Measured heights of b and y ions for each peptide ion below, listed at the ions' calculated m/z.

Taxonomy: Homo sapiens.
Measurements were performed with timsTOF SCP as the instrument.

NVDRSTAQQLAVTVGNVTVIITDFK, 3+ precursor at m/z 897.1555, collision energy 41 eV
294.1812[41](y2) 409.2082[73](y3) 485.2467[24](b4) 500.7440[85](b9 2+) 510.2558[65](y4)
557.2860[57](b10 2+) 572.2787[75](b5) 575.3293[15](y10 2+) 592.8046[99](b11 2+) 623.3399[40](y5)
642.3387[100](b12 2+) 653.3743[66](y12 2+) 673.3264[32](b6) 692.8626[36](b13 2+) 703.8981[45](y13 2+)
736.4240[34](y6) 742.3968[32](b14 2+) 744.3635[32](b7) 770.9075[80](b15 2+) 835.4924[40](y7)
872.4221[33](b8) 877.4632[64](b17 2+) 927.9871[53](b18 2+) 936.5400[63](y8) 1000.4807[17](b9)
1035.6085[32](y9) 1113.5647[38](b10) 1149.6514[62](y10) 1184.6018[23](b11) 1206.6729[46](y11)
1406.7889[52](y13)

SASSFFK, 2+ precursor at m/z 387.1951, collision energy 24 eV
294.1812[85](y2) 441.2496[60](y3) 528.2817[42](y4) 615.3137[100](y5) 627.2773[26](b6)
686.3508[41](y6)

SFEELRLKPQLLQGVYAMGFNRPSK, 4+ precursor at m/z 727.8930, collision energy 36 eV
235.1077[61](b2) 364.1503[21](b3) 403.2194[95](y7 2+) 468.7396[68](y8 2+) 487.2987[44](y4)
493.1929[34](b4) 504.2582[100](y9 2+) 585.7899[73](y10 2+) 601.3416[22](y5) 606.2770[15](b5)
671.3799[47](b11 2+) 727.8641[15](y13 2+) 727.9219[67](b12 2+) 748.4100[33](y6) 784.4061[40](y14 2+)
791.9512[14](b13 2+) 805.4315[45](y7) 820.4620[52](b14 2+) 869.9962[48](b15 2+) 875.4622[34](b7)
936.4720[56](y8) 951.5278[32](b16 2+) 953.5038[27](y17 2+) 987.0464[38](b17 2+) 1003.5571[29](b8)
1007.5091[31](y9) 1170.5724[30](y10)

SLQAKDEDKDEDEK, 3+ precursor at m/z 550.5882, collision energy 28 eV
329.1819[49](b3) 382.1771[65](y6 2+) 391.1823[39](y3) 520.2249[26](y4) 635.2519[44](y5)
661.2913[35](y11 2+) 687.8046[54](b12 2+) 725.3206[100](y12 2+) 763.3469[52](y6) 772.3835[30](b7)
781.8627[44](y13 2+) 878.3738[26](y7)

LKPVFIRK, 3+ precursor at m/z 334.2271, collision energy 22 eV
380.2474[100](y6 2+) 416.2980[80](y3) 563.3664[58](y4) 662.4348[56](y5) 759.4875[92](y6)

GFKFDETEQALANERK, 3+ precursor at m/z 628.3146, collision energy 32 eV
273.6534[63](y4 2+) 303.2139[53](y2) 309.1719[5](y5 2+) 333.1921[49](b3) 401.2325[74](y7 2+)
432.2565[47](y3) 465.2618[56](y8 2+) 480.2605[55](b4) 529.7831[100](y9 2+) 546.2994[87](y4)
577.2617[47](b10 2+) 595.2875[22](b5) 617.3365[69](y5) 644.8282[83](y11 2+) 702.3417[45](y12 2+)
724.3301[51](b6) 730.4206[69](y6) 775.8759[58](y13 2+) 801.4577[41](y7) 825.3777[40](b7)
839.9234[69](y14 2+) 929.5163[29](y8) 954.4203[24](b8) 1058.5588[59](y9) 1153.5160[5](b10)

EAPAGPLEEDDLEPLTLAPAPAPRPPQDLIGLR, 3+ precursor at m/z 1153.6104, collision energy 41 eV
298.1397[59](b3) 369.1768[56](b4) 426.1983[42](b5) 523.2511[30](b6) 571.3926[29](y5)
631.3724[25](y11 2+) 636.3351[36](b7) 715.4174[55](y13 2+) 765.3777[55](b8) 799.4623[57](y15 2+)
834.9808[51](y16 2+) 891.5229[100](y17 2+) 942.0467[58](y18 2+) 1047.1151[59](y20 2+) 1124.4742[19](b11)
1347.7267[37](y25 2+) 1545.8271[35](y29 2+)

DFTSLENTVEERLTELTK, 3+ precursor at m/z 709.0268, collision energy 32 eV
263.1026[44](b2) 364.1503[24](b3) 564.2664[100](b5) 609.3405[6](y10 2+) 659.8643[56](y11 2+)
693.3090[35](b6) 716.8857[48](y12 2+) 781.4070[44](y13 2+) 860.5200[54](y7) 881.4651[81](y15 2+)
931.9889[66](y16 2+) 939.4600[29](b16 2+) 1318.7213[55](y11)

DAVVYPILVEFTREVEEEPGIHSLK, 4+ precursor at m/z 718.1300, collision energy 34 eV
286.1397[100](b3) 347.2289[72](y3) 376.2267[62](y7 2+) 385.2082[57](b4) 484.2878[19](y4)
548.2715[49](b5) 597.3719[27](y5) 645.3243[46](b6) 654.3933[58](y6) 751.4461[56](y7)
761.8966[46](y13 2+) 880.4887[13](y8) 885.9547[46](y15 2+) 950.4760[64](y16 2+) 1000.0102[43](y17 2+)
1009.5313[38](y9) 1056.5522[33](y18 2+) 1113.0942[57](y19 2+) 1161.6206[55](y20 2+)